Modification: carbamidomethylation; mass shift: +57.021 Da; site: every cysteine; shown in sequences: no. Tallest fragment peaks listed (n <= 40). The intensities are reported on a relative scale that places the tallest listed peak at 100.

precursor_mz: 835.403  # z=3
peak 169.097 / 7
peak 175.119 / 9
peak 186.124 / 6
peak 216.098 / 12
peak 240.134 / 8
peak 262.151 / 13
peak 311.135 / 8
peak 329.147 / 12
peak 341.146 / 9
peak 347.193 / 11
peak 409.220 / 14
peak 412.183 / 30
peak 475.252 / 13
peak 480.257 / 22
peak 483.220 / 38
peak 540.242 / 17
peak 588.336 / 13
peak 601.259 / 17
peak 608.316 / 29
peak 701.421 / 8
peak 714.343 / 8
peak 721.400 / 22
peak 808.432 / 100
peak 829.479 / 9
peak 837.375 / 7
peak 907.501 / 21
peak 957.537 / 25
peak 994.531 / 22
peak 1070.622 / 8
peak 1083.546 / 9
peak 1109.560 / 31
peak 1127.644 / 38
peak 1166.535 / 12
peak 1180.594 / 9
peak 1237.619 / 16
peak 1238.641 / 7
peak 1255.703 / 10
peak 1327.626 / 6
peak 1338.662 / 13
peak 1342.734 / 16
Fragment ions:
- 175.12: y1
- 262.15: y2
- 409.22: y3
- 480.26: y4
- 608.32: y5
- 721.40: y6
- 808.43: y7
- 907.50: y8
- 994.53: y9
- 1109.56: y10
- 1180.59: y11
- 1237.62: y12
- 1338.66: y13
- 341.15: b4
- 412.18: b5
- 483.22: b6
- 540.24: b7
- 837.38: b10
- 1166.54: b13
- 169.10: int. PA
- 240.13: int. PAA
Peptide matches:
  GDPAAAGPEASLETGADSVSLQAFSR: 99%
Mods: none
Elemental formula: C105H166N30O41
Calculated monoisotopic mass: 2503.1827 Da
Intensity explained: 65%
Bonds covered: 18 of 25
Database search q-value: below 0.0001
Neutral mass: 2503.187 Da
Order taken from the database: G1-A4, P8-A10, S11-E13

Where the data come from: Derived from Cricetulus griseus. Sample details: strain: CHO-K1GS (non-antibody producing); material: cell pellet; medium: CD FortiCHO with 4 mM L-glutamine; treatment: cycloheximide before harvest; dose: 100 µg/ml for 5 min; time: 96 h (exponential phase). Proteolysis: trypsin. Spectra were acquired by HCD fragmentation; the instrument was Orbitrap Eclipse.